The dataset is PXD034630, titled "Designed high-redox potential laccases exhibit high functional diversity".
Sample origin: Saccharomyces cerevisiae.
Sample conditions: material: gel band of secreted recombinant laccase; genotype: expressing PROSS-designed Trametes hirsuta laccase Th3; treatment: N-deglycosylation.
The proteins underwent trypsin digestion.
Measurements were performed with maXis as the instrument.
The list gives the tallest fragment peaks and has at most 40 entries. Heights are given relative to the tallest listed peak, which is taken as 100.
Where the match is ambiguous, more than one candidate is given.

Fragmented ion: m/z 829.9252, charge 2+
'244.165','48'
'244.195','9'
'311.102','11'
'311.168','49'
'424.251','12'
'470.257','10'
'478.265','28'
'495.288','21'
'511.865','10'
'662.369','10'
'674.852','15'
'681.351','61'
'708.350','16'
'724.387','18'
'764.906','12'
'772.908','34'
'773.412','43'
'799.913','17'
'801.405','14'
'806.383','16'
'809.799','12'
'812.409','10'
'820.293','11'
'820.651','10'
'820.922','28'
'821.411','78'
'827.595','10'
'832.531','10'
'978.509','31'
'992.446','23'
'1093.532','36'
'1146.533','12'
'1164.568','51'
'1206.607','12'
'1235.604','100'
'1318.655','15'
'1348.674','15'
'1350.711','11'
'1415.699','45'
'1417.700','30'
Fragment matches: 244.165 (y2 +PK), 662.369 (y5 +FRD), 978.509 (y8 +STQ), 1093.532 (y9 +N[Deamidated]), 1164.568 (y10 +A), 1235.604 (y11 +A), 1348.674 (y12 +L), 674.852 (y12^2), 724.387 (y13^2 +V), 772.908 (y14^2 +P), 311.168 (b3 +NPV), 424.251 (b4 +L), 495.288 (b5 +A), 681.351 (b7 +AN[Deamidated]), 1415.699 (b13), 708.350 (b13^2), 1146.533 (y10-H2O), 478.265 (b5-NH3), 820.922 (prec-H2O^2), 821.411 (prec-NH3^2), 773.412 (y14^2 M+1)
Candidate peptides:
1) NPVLAAN[Deamidated]STQFRDPK (98%)
Precursor mass error: -3.9 ppm; Share of listed intensity explained: 75%; Bonds covered: 9 of 14; Source protein: Invertase 2 (SUC2, P00724); Measured neutral mass: 1657.836 Da; Order not shown by the fragments: S8-Q10, F11-D13, P14-K15